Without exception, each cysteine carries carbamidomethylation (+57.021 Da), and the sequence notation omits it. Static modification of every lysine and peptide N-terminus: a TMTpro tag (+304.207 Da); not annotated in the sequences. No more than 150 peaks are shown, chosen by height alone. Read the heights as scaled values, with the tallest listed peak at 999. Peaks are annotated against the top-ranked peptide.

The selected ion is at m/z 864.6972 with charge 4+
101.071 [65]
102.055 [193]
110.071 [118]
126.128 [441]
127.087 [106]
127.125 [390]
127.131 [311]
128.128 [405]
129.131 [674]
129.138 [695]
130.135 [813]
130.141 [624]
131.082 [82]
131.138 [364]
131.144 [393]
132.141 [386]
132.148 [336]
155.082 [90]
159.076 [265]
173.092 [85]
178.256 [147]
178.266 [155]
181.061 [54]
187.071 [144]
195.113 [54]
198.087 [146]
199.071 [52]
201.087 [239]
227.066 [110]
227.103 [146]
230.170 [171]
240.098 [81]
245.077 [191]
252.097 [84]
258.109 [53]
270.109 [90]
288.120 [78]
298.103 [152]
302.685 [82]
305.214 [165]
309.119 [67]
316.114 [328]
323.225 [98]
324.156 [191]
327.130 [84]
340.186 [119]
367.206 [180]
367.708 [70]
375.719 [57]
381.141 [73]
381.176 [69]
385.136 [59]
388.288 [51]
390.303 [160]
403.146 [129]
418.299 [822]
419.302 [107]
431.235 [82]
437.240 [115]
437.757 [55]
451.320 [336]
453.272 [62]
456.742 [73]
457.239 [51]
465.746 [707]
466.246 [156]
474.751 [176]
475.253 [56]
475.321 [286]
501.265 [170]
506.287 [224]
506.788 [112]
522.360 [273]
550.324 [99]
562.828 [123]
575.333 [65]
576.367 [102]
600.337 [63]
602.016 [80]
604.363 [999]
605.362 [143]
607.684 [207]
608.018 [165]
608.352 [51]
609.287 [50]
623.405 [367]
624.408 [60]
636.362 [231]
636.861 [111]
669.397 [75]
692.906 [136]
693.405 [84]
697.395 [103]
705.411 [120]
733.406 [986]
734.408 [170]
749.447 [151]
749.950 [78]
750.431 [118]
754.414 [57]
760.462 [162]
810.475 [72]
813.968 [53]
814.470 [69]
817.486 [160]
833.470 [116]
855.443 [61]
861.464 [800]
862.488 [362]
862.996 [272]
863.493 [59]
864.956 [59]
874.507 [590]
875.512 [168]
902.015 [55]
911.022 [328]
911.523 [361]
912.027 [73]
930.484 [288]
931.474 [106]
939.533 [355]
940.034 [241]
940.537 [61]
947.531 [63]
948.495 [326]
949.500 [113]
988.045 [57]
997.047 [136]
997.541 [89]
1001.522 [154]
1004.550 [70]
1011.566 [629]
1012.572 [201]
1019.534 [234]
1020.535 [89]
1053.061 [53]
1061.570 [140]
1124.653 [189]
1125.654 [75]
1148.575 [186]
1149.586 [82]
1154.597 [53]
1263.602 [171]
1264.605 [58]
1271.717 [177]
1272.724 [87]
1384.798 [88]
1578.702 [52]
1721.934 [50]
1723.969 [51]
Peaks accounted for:
451.320	y1 +K
522.360	y2 +A
623.405	y3 +T
760.462	y4 +H
817.486	y5 +G
874.507	y6 +G
437.757	y6^2
1011.566	y7 +H
506.287	y7^2
1124.653	y8 +I
562.828	y8^2
1271.717	y9 +F
636.362	y9^2
1384.798	y10 +L
692.906	y10^2
749.447	y11^2 +L
813.968	y12^2 +E
1723.969	y13 +P
862.488	y13^2
575.333	y13^3
911.022	y14^2 +P
607.684	y14^3
939.533	y15^2 +G
997.047	y16^2 +D
1061.570	y17^2 +E
1154.597	y19^2 +DA
418.299	b1 +I
475.321	b2 +G
604.363	b3 +E
733.406	b4 +E
861.464	b5 +Q
948.495	b6 +S
1019.534	b7 +A
1148.575	b8 +E
1263.602	b9 +D
1578.702	b12 +AED
902.015	y14-H2O^2
988.045	y16-H2O^2
1053.061	y17-NH3^2
930.484	b6-H2O
931.474	b6-NH3
1001.522	b7-H2O
390.303	a1
576.367	a3
705.411	a4
833.470	a5
127.087	int GP-CO
131.082	int SA-CO
155.082	int GP
159.076	int SA
173.092	int TA
187.071	int GE
195.113	int PP
201.087	int AE
227.066	int ED-H2O
227.103	int PE
240.098	int EQ-H2O
245.077	int ED
258.109	int EQ
270.109	int DGP
288.120	int SAE
298.103	int GEE-H2O
316.114	int GEE
324.156	int PPE
340.186	int PEL
381.176	int GPPE
403.146	int SAED
437.240	int PPEL
453.272	int PELL
550.324	int PPELL
600.337	int PELLF
697.395	int PPELLF
101.071	immonium Q
102.055	immonium E
110.071	immonium H
305.214	intact tag
126.128	reporter ion
127.125	reporter ion
127.131	reporter ion
128.128	reporter ion
129.131	reporter ion
129.138	reporter ion
130.135	reporter ion
130.141	reporter ion
131.138	reporter ion
131.144	reporter ion
132.141	reporter ion
132.148	reporter ion
419.302	b1 isotope
506.788	y7^2 isotope
605.362	b3 isotope
608.018	y14^3 isotope
608.352	y14^3 2nd isotope
624.408	y3 isotope
636.861	y9^2 isotope
693.405	y10^2 isotope
734.408	b4 isotope
749.950	y11^2 isotope
814.470	y12^2 isotope
862.996	y13^2 isotope
863.493	y13^2 2nd isotope
875.512	y6 isotope
911.523	y14^2 isotope
912.027	y14^2 2nd isotope
940.034	y15^2 isotope
940.537	y15^2 2nd isotope
949.500	b6 isotope
997.541	y16^2 isotope
1012.572	y7 isotope
1020.535	b7 isotope
1125.654	y8 isotope
1149.586	b8 isotope
1264.605	b9 isotope
1272.724	y9 isotope
Sequence: IGEEQSAEDAEDGPPELLFIHGGHTAK (secure, 99%)
PTMs: only the fixed ones
Molecular formula: C139[13C]14H237N35[15N]4O51
Error: +2.8 ppm
Bond coverage: 26 of 26
Protein: Histone-binding protein RBBP7 (Rbbp7, Q60973)
Residues: 349-375
Taxon: Mus musculus
Order not shown by the fragments: none

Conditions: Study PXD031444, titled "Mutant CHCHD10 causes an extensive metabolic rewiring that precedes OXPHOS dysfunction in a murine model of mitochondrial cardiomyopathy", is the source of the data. Species sampled: Mus musculus. Proteins were digested with trypsin. Measured on Orbitrap Fusion Lumos (HCD).